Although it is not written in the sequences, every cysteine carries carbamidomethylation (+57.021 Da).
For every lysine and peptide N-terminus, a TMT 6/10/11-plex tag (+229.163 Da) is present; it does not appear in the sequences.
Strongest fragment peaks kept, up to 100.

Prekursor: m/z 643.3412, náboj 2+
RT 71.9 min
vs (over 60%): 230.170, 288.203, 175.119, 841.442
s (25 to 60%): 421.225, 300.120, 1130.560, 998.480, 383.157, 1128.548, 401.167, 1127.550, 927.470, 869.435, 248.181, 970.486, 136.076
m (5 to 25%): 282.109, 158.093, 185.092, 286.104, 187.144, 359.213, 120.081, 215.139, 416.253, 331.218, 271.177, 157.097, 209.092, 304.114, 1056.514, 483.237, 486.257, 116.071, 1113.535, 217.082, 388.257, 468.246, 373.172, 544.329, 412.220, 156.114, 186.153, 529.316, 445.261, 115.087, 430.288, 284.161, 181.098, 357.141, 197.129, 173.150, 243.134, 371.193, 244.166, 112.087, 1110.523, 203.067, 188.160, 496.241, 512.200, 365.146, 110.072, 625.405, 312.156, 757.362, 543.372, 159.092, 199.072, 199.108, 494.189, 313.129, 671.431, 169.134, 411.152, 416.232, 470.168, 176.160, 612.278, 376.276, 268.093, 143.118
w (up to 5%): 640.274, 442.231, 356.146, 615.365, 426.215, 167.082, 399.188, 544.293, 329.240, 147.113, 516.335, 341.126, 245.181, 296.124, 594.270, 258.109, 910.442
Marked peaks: 175.119 y1 +R, 288.203 y2 +I, 757.362 y6, 927.470 y8 +GI, 359.213 b1 +E, 416.232 b2 +G, 529.316 b3 +I, 869.435 b6 +D(-h2o)GW, 998.480 b7 +E, 158.093 y1-NH3, 271.177 y2-NH3, 910.442 y8-NH3, 331.218 a1, 841.442 a6, 970.486 a7, 341.126 internal-D(-h2o)GW, 470.168 internal-D(-h2o)GWE, 112.087 Imm-R-NH3, 159.092 Imm-W, 230.170 intact tag
Possible identities:
#1 EGID(-h2o)GWEIR (80%)

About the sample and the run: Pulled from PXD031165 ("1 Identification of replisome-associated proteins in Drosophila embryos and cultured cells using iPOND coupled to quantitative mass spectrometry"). The sample originates from Drosophila melanogaster. The sample: extract: iPOND streptavidin pull-down of EdU-labelled nascent chromatin; multiplexed conditions: EdU pulse and thymidine chase replicates. The protease here was trypsin. Fragmentation mode: HCD.